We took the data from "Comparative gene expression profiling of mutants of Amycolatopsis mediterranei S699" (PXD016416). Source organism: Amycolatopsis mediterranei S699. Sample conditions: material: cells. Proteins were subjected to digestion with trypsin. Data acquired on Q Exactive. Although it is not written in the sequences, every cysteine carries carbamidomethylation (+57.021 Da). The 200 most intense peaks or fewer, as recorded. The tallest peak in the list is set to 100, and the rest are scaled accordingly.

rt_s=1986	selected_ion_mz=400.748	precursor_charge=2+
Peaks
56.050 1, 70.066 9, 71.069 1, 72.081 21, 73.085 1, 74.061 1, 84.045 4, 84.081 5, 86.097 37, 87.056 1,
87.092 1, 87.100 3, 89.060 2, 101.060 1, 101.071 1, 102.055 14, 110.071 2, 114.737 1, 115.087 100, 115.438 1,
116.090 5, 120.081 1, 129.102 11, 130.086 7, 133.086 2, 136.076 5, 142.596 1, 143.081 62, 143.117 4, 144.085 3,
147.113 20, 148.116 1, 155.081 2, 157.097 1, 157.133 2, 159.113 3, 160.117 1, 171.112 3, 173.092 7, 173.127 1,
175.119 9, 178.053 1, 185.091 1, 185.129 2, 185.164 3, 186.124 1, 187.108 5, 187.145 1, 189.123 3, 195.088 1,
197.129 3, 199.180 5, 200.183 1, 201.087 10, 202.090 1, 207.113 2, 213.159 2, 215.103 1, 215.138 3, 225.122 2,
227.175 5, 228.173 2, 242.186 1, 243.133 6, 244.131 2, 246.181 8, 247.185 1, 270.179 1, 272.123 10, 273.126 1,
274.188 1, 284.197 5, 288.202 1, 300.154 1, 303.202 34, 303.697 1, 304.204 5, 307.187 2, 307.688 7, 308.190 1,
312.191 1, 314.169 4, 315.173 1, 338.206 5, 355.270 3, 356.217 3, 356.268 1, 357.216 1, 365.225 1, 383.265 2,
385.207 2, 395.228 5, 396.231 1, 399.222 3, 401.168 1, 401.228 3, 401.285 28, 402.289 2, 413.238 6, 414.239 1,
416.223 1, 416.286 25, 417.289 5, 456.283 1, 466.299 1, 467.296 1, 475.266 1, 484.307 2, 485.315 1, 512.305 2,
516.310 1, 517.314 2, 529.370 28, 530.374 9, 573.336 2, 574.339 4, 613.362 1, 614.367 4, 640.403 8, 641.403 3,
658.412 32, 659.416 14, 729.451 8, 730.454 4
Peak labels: y1 +K = 147.113, y2 +V = 246.181, y3 +G = 303.202, y4 +L = 416.286, y5 +L = 529.370, y6 +E = 658.412, y7 +A = 729.451, y7++ = 365.225, b2 +AA = 143.081, b3 +E = 272.123, b4 +L = 385.207, y1-H2O = 129.102, y1-NH3 = 130.086, y6-H2O = 640.403, a2 = 115.087, a3 = 244.131, a4 = 357.216, int. LG-CO = 143.117, int. GV = 157.097, int. LG = 171.112, int. AE-CO = 173.092, int. LL-CO = 199.180, int. AE = 201.087, int. EL-CO = 215.138, int. EL-H2O = 225.122, int. LL = 227.175, int. EL = 243.133, int. LGV = 270.179, int. LLG = 284.197, int. AEL = 314.169, int. ELL-H2O = 338.206, int. ELL = 356.217, int. LLGV = 383.265, int. ELLG = 413.238, imm V = 72.081, imm E-H2O = 84.045, imm K-NH3 = 84.081, imm L/I = 86.097, imm E = 102.055, imm V M+1 = 73.085, imm L/I M+1 = 87.100, a2 M+1 = 116.090, b2 M+1 = 144.085, y1 M+1 = 148.116, int. LL-CO M+1 = 200.183, int. AE M+1 = 202.090, y2 M+1 = 247.185, b3 M+1 = 273.126, y3 M+1 = 304.204, int. AEL M+1 = 315.173, int. ELLG M+1 = 414.239, y4 M+1 = 417.289, y5 M+1 = 530.374, y6-H2O M+1 = 641.403, y6 M+1 = 659.416, y7 M+1 = 730.454
Top hit: AAELLGVK
How sure: 99%
Modifications: none
Chemical formula: C36H65N9O11
Share of listed intensity explained: 79%
Bonds covered: 7 of 7
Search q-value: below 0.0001
Protein: Galactokinase (RAM_12285, A0A9R0NUN5)
Location: 245-252
Measured neutral mass: 799.481 Da
Order not fixed by the main ion series: none